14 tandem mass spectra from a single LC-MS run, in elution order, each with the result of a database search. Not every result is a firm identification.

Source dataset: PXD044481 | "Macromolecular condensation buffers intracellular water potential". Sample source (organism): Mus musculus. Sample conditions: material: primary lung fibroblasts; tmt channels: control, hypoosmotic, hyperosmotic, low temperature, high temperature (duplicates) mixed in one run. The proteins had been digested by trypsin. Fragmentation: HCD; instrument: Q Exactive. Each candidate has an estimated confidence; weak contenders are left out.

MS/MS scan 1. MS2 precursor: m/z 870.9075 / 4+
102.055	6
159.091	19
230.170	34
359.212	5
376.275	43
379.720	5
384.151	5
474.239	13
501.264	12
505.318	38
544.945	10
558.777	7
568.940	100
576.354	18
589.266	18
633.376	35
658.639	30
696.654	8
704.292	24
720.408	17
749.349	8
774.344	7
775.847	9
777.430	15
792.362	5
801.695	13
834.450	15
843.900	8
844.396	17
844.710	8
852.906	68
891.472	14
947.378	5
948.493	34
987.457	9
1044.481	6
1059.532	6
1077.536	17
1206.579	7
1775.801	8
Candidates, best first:
1. (+229.16)-EDDDNEK(+229.16)REDPGDNWEEGGGGSGAEK(+229.16) as its M+1 isotope (confidence 99%)
Modifications: a TMT 6/10/11-plex tag on the N-terminus, a TMT 6/10/11-plex tag on K7 and a TMT 6/10/11-plex tag on K26 | Formula: C134[13C]12H222N37[15N]3O58 | Calculated monoisotopic mass: 3478.5965 Da | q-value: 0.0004 | Precursor neutral mass: 3479.601 Da (M+1 peak)
Peak annotations: 102.055 -> E immonium, 159.091 -> W immonium, 230.170 -> tag ion, 359.212 -> b(1), 376.275 -> y(1), 384.151 -> PGDN internal, 474.239 -> b(2), 505.318 -> y(2), 568.940 -> b(10)^3+, 576.354 -> y(3), 589.266 -> b(3), 633.376 -> y(4), 658.639 -> b(13)^3+, 696.654 -> b(14)^3+, 704.292 -> b(4), 720.408 -> y(5), 777.430 -> y(6), 801.695 -> b(16)^3+, 834.450 -> y(7), 843.900 -> b(10)-18^2+, 844.396 -> b(10)-17^2+, 844.710 -> b(17)^3+, 852.906 -> b(10)^2+, 891.472 -> y(8), 947.378 -> b(6), 948.493 -> y(9), 987.457 -> b(13)^2+, 1044.481 -> b(14)^2+, 1059.532 -> y(10)-18, 1077.536 -> y(10), 1206.579 -> y(11), 1775.801 -> y(16)

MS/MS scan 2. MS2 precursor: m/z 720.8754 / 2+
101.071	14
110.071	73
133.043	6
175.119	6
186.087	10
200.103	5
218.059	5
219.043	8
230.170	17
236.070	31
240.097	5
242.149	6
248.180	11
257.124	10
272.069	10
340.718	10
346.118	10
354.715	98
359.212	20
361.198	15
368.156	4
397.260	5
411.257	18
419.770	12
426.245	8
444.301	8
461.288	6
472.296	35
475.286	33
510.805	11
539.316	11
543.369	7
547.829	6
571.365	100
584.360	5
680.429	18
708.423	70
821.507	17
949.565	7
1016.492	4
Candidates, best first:
1. (+229.16)-EIVHIQAGQC(+57.02)G (confidence 50%)
2. (+229.16)-EIVHLQAGQC(+57.02)G (confidence 50%)
I/L variants: identical fragment masses.
Precursor neutral mass: 1439.736 Da
Peak annotations for the first candidate: 101.071 -> Q immonium, 110.071 -> H immonium, 133.043 -> C(cam) immonium, 186.087 -> GQ internal, 200.103 -> QA internal, 218.059 -> y(2)-18, 230.170 -> tag ion, 236.070 -> y(2), 242.149 -> IQ internal, 257.124 -> QAG internal, 346.118 -> y(3)-18, 359.212 -> b(1), 411.257 -> b(5)^2+, 444.301 -> a(2), 472.296 -> b(2), 475.286 -> b(6)^2+, 510.805 -> b(7)^2+, 539.316 -> b(8)^2+, 543.369 -> a(3), 571.365 -> b(3), 680.429 -> a(4), 708.423 -> b(4), 821.507 -> b(5), 949.565 -> b(6)

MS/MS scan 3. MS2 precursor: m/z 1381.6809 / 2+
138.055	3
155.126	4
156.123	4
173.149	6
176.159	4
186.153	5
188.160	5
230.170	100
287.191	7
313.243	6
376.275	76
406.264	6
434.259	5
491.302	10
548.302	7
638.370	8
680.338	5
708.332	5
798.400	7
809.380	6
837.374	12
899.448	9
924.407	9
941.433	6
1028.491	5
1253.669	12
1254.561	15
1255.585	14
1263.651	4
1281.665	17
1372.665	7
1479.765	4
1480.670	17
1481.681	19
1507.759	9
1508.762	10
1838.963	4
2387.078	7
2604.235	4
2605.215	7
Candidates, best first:
1. (+229.16)-GFNC(+57.02)ESK(+229.16)PEPEETC(+57.02)FDK(+229.16) as its M+1 isotope (confidence 99%)
Modifications: a TMT 6/10/11-plex tag on the N-terminus, carbamidomethylation on C4, a TMT 6/10/11-plex tag on K7, carbamidomethylation on C14 and a TMT 6/10/11-plex tag on K17 | Formula: C111[13C]12H188N25[15N]3O39S2 | Calculated monoisotopic mass: 2760.3344 Da | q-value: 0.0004 | Precursor neutral mass: 2761.347 Da (M+1 peak)
Peak annotations: 230.170 -> tag ion, 287.191 -> b(1), 376.275 -> y(1), 406.264 -> a(2), 434.259 -> b(2), 491.302 -> y(2), 548.302 -> b(3), 638.370 -> y(3), 680.338 -> a(4), 708.332 -> b(4), 798.400 -> y(4), 809.380 -> a(5), 837.374 -> b(5), 899.448 -> y(5), 924.407 -> b(6), 1028.491 -> y(6), 1253.669 -> a(7), 1263.651 -> b(7)-18, 1281.665 -> b(7), 1372.665 -> prec-17^2+, 1479.765 -> a(9), 1480.670 -> y(10), 1481.681 -> y(10) 13C, 1507.759 -> b(9), 1508.762 -> b(9) 13C

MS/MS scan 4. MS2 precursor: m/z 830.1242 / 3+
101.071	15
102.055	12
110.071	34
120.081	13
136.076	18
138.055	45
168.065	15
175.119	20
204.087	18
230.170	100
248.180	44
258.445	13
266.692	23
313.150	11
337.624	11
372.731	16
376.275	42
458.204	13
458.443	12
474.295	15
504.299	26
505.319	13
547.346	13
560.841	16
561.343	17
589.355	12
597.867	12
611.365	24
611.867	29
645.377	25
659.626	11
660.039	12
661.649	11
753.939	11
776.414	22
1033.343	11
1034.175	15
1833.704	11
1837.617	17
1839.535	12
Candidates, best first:
1. (+229.16)-YK(+229.16)EQLTPSQLM(+15.99)GMEK(+229.16) as its M+2 isotope (confidence 50%)
2. (+229.16)-YK(+229.16)EQLTPSQLMGM(+15.99)EK(+229.16) as its M+2 isotope (confidence 20%)
3. (+229.16)-YK(+229.16)EQLTP(+15.99)SQLMGMEK(+229.16) as its M+2 isotope (confidence 5%)
4. something else (confidence 25%)
Same sequence; the site is what is uncertain.
Precursor neutral mass: 2487.351 Da (M+2 peak)
Peak annotations for the first candidate: 101.071 -> Q immonium, 102.055 -> E immonium, 136.076 -> Y immonium, 230.170 -> tag ion, 376.275 -> y(1), 504.299 -> b(4)^2+, 505.319 -> y(2), 560.841 -> b(5)^2+, 561.343 -> b(5)^2+ 13C, 611.365 -> b(6)^2+, 611.867 -> b(6)^2+ 13C, 776.414 -> y(5)-64

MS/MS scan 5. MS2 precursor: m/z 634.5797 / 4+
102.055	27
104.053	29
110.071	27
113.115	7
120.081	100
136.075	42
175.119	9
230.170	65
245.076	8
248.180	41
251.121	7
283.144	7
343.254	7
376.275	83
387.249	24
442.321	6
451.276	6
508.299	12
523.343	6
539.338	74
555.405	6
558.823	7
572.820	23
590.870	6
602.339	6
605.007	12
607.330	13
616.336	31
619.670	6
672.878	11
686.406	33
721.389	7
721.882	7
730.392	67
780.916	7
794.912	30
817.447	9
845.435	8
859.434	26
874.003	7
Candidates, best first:
1. (+229.16)-AK(+229.16)DQNESLDEEMFYK(+229.16) as its M+1 isotope (confidence 99%)
Modifications: a TMT 6/10/11-plex tag on the N-terminus, a TMT 6/10/11-plex tag on K2 and a TMT 6/10/11-plex tag on K15 | Formula: C103[13C]12H179N22[15N]3O36S | Calculated monoisotopic mass: 2533.2979 Da | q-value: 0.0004 | Precursor neutral mass: 2534.290 Da (M+1 peak)
Peak annotations: 102.055 -> E immonium, 104.053 -> M immonium, 120.081 -> F immonium, 136.075 -> Y immonium, 230.170 -> tag ion, 245.076 -> DE internal, 376.275 -> y(1), 387.249 -> b(3)^2+, 451.276 -> b(4)^2+, 508.299 -> b(5)^2+, 539.338 -> y(2), 572.820 -> b(6)^2+, 607.330 -> b(7)-18^2+, 616.336 -> b(7)^2+, 672.878 -> b(8)^2+, 686.406 -> y(3), 721.389 -> b(9)-18^2+, 721.882 -> b(9)-17^2+, 730.392 -> b(9)^2+, 794.912 -> b(10)^2+, 817.447 -> y(4), 845.435 -> prec^3+, 859.434 -> b(11)^2+

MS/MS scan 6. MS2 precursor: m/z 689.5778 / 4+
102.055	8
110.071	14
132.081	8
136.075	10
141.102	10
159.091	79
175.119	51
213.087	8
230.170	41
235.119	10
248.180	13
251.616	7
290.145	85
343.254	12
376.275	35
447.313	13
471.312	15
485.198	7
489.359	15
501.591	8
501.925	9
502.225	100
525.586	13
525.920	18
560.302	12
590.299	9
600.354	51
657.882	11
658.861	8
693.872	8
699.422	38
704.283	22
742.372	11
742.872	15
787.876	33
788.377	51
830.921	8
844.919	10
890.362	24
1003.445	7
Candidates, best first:
1. (+229.16)-LQEVPHEGPM(+15.99)C(+57.02)DLLWSDPDDR as its M+1 isotope (confidence 65%)
2. (+229.16)-LQEVPHEGP(+15.99)MC(+57.02)DLLWSDPDDR as its M+1 isotope (confidence 20%)
3. something else (confidence 15%)
Same sequence; the site is what is uncertain.
Precursor neutral mass: 2754.282 Da (M+1 peak)
Peak annotations for the first candidate: 102.055 -> E immonium, 110.071 -> H immonium, 159.091 -> W immonium, 175.119 -> y(1), 213.087 -> DP internal, 230.170 -> tag ion, 235.119 -> PH internal, 251.616 -> y(4)^2+, 290.145 -> y(2), 343.254 -> b(1), 471.312 -> b(2), 485.198 -> y(4)-17, 502.225 -> y(4), 560.302 -> b(8)^2+, 600.354 -> b(3), 699.422 -> b(4), 704.283 -> y(6), 890.362 -> y(7), 1003.445 -> y(8)

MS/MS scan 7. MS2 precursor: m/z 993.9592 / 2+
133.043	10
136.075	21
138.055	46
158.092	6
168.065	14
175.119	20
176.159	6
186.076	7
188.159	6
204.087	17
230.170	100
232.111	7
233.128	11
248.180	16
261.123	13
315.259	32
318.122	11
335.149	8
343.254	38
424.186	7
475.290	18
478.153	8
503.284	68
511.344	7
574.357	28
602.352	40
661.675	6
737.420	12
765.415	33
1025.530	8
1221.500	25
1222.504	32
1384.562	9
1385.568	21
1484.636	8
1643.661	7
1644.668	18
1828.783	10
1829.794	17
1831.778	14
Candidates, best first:
1. (+229.16)-LC(+57.02)VYPYYTTTC(+57.02)C(+57.02)R as its M+1 isotope (confidence 99%)
Modifications: a TMT 6/10/11-plex tag on the N-terminus, carbamidomethylation on C2, carbamidomethylation on C11 and carbamidomethylation on C12 | Formula: C84[13C]4H133N20[15N]O25S3 | Calculated monoisotopic mass: 1984.9048 Da | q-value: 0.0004 | Precursor neutral mass: 1985.904 Da (M+1 peak)
Peak annotations: 133.043 -> C(cam) immonium, 136.075 -> Y immonium, 158.092 -> y(1)-17, 175.119 -> y(1), 230.170 -> tag ion, 233.128 -> YP-28 internal, 261.123 -> YP internal, 315.259 -> a(1), 318.122 -> y(2)-17, 335.149 -> y(2), 343.254 -> b(1), 424.186 -> YPY internal, 475.290 -> a(2), 478.153 -> y(3)-17, 503.284 -> b(2), 574.357 -> a(3), 602.352 -> b(3), 737.420 -> a(4), 765.415 -> b(4), 1025.530 -> b(6), 1221.500 -> y(9), 1222.504 -> y(9) 13C, 1384.562 -> y(10), 1385.568 -> y(10) 13C, 1643.661 -> y(12), 1644.668 -> y(12) 13C

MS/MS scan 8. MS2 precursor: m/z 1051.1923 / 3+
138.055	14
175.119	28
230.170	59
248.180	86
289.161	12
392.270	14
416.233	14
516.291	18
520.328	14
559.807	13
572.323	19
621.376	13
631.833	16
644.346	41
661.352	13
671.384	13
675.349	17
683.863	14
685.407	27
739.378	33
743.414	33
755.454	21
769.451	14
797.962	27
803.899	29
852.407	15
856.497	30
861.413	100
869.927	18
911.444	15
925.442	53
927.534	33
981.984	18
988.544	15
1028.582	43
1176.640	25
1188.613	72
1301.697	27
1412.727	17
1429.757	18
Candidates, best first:
1. (+229.16)-EK(+229.16)EGESSGSQEDQLC(+57.02)TALVNQLNR as its M+1 isotope (confidence 99%)
Modifications: a TMT 6/10/11-plex tag on the N-terminus, a TMT 6/10/11-plex tag on K2 and carbamidomethylation on C15 | Formula: C123[13C]8H218N36[15N]2O49S | Calculated monoisotopic mass: 3149.5665 Da | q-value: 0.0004 | Precursor neutral mass: 3150.555 Da (M+1 peak)
Peak annotations: 175.119 -> y(1), 230.170 -> tag ion, 289.161 -> y(2), 516.291 -> b(5)^2+, 559.807 -> b(6)^2+, 631.833 -> b(8)^2+, 644.346 -> y(5), 675.349 -> b(9)^2+, 739.378 -> b(10)^2+, 743.414 -> y(6), 803.899 -> b(11)^2+, 852.407 -> b(12)-18^2+, 856.497 -> y(7), 861.413 -> b(12)^2+, 925.442 -> b(13)^2+, 927.534 -> y(8), 981.984 -> b(14)^2+, 1028.582 -> y(9), 1188.613 -> y(10), 1301.697 -> y(11), 1412.727 -> y(12)-17, 1429.757 -> y(12)

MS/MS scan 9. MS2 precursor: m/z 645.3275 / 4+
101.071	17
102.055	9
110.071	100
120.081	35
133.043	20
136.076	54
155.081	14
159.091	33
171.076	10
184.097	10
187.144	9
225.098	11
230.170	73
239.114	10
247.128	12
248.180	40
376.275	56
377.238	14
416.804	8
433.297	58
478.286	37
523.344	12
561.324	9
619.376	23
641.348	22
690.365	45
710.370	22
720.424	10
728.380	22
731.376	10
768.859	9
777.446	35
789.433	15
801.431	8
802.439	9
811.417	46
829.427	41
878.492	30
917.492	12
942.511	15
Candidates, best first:
1. (+229.16)-FTYSTLVDGC(+57.02)TSHTGTWGK(+229.16) as its M+2 isotope (confidence 99%)
Modifications: a TMT 6/10/11-plex tag on the N-terminus, carbamidomethylation on C10 and a TMT 6/10/11-plex tag on K19 | Formula: C109[13C]8H176N26[15N]2O35S | Calculated monoisotopic mass: 2575.2783 Da | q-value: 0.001 | Precursor neutral mass: 2577.281 Da (M+2 peak)
Peak annotations: 110.071 -> H immonium, 120.081 -> F immonium, 133.043 -> C(cam) immonium, 136.076 -> Y immonium, 159.091 -> W immonium, 225.098 -> SH internal, 230.170 -> tag ion, 239.114 -> HT internal, 376.275 -> y(1), 377.238 -> b(1), 433.297 -> y(2), 478.286 -> b(2), 619.376 -> y(3), 641.348 -> b(3), 710.370 -> b(4)-18, 720.424 -> y(4), 728.380 -> b(4), 777.446 -> y(5), 801.431 -> a(5), 802.439 -> a(5) 13C, 811.417 -> b(5)-18, 829.427 -> b(5), 878.492 -> y(6), 942.511 -> b(6)

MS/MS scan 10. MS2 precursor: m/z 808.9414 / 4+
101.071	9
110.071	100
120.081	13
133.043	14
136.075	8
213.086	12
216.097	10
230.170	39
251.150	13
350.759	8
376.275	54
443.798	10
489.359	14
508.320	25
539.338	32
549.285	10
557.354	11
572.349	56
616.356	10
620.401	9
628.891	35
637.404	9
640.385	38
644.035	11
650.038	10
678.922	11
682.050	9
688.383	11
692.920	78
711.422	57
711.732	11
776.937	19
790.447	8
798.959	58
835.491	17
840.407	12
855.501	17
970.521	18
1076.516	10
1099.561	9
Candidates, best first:
1. (+229.16)-K(+229.16)IWEQIQPDLHTNAEC(+57.02)VATYK(+229.16) as its M+1 isotope (confidence 98%)
Modifications: a TMT 6/10/11-plex tag on the N-terminus, a TMT 6/10/11-plex tag on K1, carbamidomethylation on C16 and a TMT 6/10/11-plex tag on K21 | Formula: C137[13C]12H234N33[15N]3O41S | Calculated monoisotopic mass: 3230.7367 Da | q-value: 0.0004 | Precursor neutral mass: 3231.736 Da (M+1 peak)
Peak annotations: 101.071 -> Q immonium, 110.071 -> H immonium, 133.043 -> C(cam) immonium, 136.075 -> Y immonium, 213.086 -> PD internal, 216.097 -> TN internal, 230.170 -> tag ion, 251.150 -> LH internal, 350.759 -> b(2)^2+, 376.275 -> y(1), 443.798 -> b(3)^2+, 508.320 -> b(4)^2+, 539.338 -> y(2), 572.349 -> b(5)^2+, 616.356 -> b(11)^3+, 628.891 -> b(6)^2+, 640.385 -> y(3), 650.038 -> b(12)^3+, 692.920 -> b(7)^2+, 711.422 -> y(4), 711.732 -> b(14)^3+, 790.447 -> b(9)-17^2+, 798.959 -> b(9)^2+, 855.501 -> b(10)^2+, 970.521 -> y(6), 1099.561 -> y(7)

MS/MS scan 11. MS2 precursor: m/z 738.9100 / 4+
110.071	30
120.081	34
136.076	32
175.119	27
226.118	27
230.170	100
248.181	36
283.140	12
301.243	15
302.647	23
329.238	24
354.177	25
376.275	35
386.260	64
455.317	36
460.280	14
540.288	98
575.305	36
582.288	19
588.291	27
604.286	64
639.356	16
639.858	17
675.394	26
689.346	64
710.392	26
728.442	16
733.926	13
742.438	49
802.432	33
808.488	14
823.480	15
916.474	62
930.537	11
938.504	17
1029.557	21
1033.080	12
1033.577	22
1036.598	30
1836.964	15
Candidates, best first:
1. (+229.16)-VMDNLNLPK(+229.16)PQQIDIAVPANM(+15.99)R as its M+1 isotope (confidence 80%)
2. (+229.16)-VMDNLNLPK(+229.16)PQQIDIAVP(+15.99)ANMR as its M+1 isotope (confidence 20%)
Same sequence; the site is what is uncertain.
Precursor neutral mass: 2951.611 Da (M+1 peak)
Peak annotations for the first candidate: 175.119 -> y(1), 230.170 -> tag ion, 283.140 -> PAN internal, 301.243 -> a(1), 302.647 -> y(5)^2+, 329.238 -> b(1), 354.177 -> PQQ internal, 460.280 -> b(2), 540.288 -> y(5)-64, 575.305 -> b(3), 582.288 -> PQQID internal, 604.286 -> y(5), 639.356 -> y(6)-64, 689.346 -> b(4), 710.392 -> y(7)-64, 733.926 -> b(9)-17^2+, 742.438 -> b(9)^2+, 802.432 -> b(5), 808.488 -> PK(+229.16)PQQ internal, 823.480 -> y(8)-64, 916.474 -> b(6), 938.504 -> y(9)-64, 1029.557 -> b(7), 1033.080 -> b(14)^2+, 1033.577 -> b(14)^2+ 13C

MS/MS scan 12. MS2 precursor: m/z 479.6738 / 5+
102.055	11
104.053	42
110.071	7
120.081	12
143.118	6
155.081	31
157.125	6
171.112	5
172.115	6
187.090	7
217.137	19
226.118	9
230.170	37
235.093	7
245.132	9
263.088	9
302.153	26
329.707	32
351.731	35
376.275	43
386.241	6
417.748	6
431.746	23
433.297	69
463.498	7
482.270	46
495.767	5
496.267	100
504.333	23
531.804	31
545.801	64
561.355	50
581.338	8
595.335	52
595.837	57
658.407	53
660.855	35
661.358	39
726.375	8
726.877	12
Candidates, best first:
1. (+229.16)-K(+229.16)DC(+57.02)EVVMMIGLPGAGK(+229.16) as its M+2 isotope (confidence 99%)
Modifications: a TMT 6/10/11-plex tag on the N-terminus, a TMT 6/10/11-plex tag on K1, carbamidomethylation on C3 and a TMT 6/10/11-plex tag on K16 | Formula: C96[13C]12H185N22[15N]3O28S3 | Calculated monoisotopic mass: 2391.3297 Da | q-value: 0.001 | Precursor neutral mass: 2393.333 Da (M+2 peak)
Peak annotations: 102.055 -> E immonium, 104.053 -> M immonium, 143.118 -> IG-28 internal, 155.081 -> PG internal, 171.112 -> IG internal, 217.137 -> MI-28 internal, 226.118 -> PGA internal, 230.170 -> tag ion, 235.093 -> MM-28 internal, 245.132 -> MI internal, 263.088 -> MM internal, 302.153 -> MIG internal, 329.707 -> y(5)^2+, 351.731 -> b(2)^2+, 376.275 -> y(1), 431.746 -> b(3)^2+, 433.297 -> y(2), 496.267 -> b(4)^2+, 504.333 -> y(3), 545.801 -> b(5)^2+, 561.355 -> y(4), 595.335 -> b(6)^2+, 595.837 -> b(6)^2+ 13C, 658.407 -> y(5), 660.855 -> b(7)^2+, 661.358 -> b(7)^2+ 13C, 726.375 -> b(8)^2+, 726.877 -> b(8)^2+ 13C

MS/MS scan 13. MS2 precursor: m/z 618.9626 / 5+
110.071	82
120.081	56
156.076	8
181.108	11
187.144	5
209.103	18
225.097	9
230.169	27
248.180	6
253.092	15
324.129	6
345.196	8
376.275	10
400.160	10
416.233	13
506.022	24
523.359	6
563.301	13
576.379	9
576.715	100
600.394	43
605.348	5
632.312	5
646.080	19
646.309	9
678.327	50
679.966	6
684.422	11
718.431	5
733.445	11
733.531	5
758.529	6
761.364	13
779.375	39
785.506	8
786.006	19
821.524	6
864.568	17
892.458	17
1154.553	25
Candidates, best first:
1. (+229.16)-DAFDTLFDHAPDK(+229.16)LNVVK(+229.16)K(+229.16) as its M+1 isotope (confidence 99%)
Modifications: a TMT 6/10/11-plex tag on the N-terminus, a TMT 6/10/11-plex tag on K13, a TMT 6/10/11-plex tag on K18 and a TMT 6/10/11-plex tag on K19 | Formula: C131[13C]16H233N29[15N]4O38 | Calculated monoisotopic mass: 3088.7732 Da | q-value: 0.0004 | Precursor neutral mass: 3089.777 Da (M+1 peak)
Peak annotations: 110.071 -> H immonium, 120.081 -> F immonium, 181.108 -> HA-28 internal, 209.103 -> HA internal, 225.097 -> DH-28 internal, 230.169 -> tag ion, 253.092 -> DH internal, 324.129 -> DHA internal, 345.196 -> b(1), 376.275 -> y(1), 400.160 -> FDH internal, 416.233 -> b(2), 506.022 -> y(7)^3+, 523.359 -> y(5)^2+, 563.301 -> b(3), 576.715 -> y(9)^3+, 600.394 -> y(10)^3+, 646.080 -> y(11)^3+, 646.309 -> b(9)^2+, 678.327 -> b(4), 684.422 -> y(12)^3+, 733.445 -> y(13)^3+, 733.531 -> y(2), 758.529 -> y(7)^2+, 761.364 -> b(5)-18, 779.375 -> b(5), 864.568 -> y(9)^2+, 892.458 -> b(6), 1154.553 -> b(8)

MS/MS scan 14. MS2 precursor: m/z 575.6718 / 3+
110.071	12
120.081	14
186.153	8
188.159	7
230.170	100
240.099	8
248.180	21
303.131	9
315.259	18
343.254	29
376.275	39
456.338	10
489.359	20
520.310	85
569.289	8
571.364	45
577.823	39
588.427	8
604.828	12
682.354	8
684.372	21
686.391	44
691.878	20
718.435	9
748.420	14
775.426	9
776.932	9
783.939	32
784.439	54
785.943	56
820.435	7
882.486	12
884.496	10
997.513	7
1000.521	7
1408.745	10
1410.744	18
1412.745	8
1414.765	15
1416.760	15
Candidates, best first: no confident match
Precursor neutral mass: 1723.994 Da